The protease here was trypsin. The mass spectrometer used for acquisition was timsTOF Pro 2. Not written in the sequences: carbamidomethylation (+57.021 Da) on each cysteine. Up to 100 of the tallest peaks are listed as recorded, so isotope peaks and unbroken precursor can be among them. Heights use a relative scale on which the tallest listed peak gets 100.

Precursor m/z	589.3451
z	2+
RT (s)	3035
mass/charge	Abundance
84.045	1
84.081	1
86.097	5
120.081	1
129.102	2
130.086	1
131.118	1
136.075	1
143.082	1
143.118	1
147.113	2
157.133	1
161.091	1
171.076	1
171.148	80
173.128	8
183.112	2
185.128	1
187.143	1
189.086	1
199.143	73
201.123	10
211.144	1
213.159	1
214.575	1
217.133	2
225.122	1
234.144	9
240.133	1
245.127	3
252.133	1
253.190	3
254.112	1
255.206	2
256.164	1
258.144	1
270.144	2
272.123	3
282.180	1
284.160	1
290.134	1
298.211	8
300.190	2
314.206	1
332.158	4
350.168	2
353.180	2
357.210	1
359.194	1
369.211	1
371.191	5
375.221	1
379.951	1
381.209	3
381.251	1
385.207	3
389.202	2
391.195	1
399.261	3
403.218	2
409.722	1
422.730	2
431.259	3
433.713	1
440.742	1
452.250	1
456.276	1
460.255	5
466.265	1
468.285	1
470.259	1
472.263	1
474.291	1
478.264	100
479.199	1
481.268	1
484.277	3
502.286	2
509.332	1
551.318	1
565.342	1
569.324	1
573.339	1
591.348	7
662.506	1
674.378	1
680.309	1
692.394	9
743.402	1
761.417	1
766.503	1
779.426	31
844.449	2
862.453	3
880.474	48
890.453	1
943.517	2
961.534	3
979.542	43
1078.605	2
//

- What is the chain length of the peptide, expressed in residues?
  Peptide length = 11 residues.

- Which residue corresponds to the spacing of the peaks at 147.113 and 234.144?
  Subtraction gives 87.031, which matches the residue mass of serine (S) (87.032).

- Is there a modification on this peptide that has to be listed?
  No, there is none to report.

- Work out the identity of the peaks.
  {"84.081": "imm. K-NH3", "86.097": "imm. L/I", "120.081": "imm. F", "129.102": "y1-H2O", "130.086": "y1-NH3", "147.113": "y1", "161.091": "TS-CO internal", "171.076": "TS-H2O internal", "171.148": "a2", "173.128": "VT-CO internal", "183.112": "VT-H2O internal", "189.086": "TS internal", "199.143": "b2", "201.123": "VT internal", "211.144": "IP internal", "217.133": "PF-CO internal", "234.144": "y2", "245.127": "PF internal", "272.123": "TST-H2O internal", "282.180": "VVT-H2O internal", "290.134": "TST internal", "298.211": "b3", "300.190": "VVT internal", "332.158": "PFS internal", "381.209": "y3", "381.251": "b4-H2O", "389.202": "VTST internal", "399.261": "b4", "403.218": "TSTI internal", "440.742": "y8^2", "460.255": "y4-H2O", "468.285": "b5-H2O", "478.264": "y4", "481.268": "y9-H2O^2", "569.324": "b6-H2O", "573.339": "y5-H2O", "591.348": "y5", "692.394": "y6", "761.417": "y7-H2O", "779.426": "y7", "880.474": "y8", "961.534": "y9-H2O", "979.542": "y9", "1078.605": "y10"}

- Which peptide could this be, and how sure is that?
  VVVTSTIPFSK (prob. 99%)

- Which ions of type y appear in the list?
  y1, y2, y3, y4, y5, y6, y7, y8, y9 and y10.

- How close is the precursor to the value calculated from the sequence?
  The calculated m/z equals 589.3450; accordingly, the error equals +0.2 ppm.

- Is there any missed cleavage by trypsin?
  None were missed.

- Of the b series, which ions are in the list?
  b2, b3 and b4.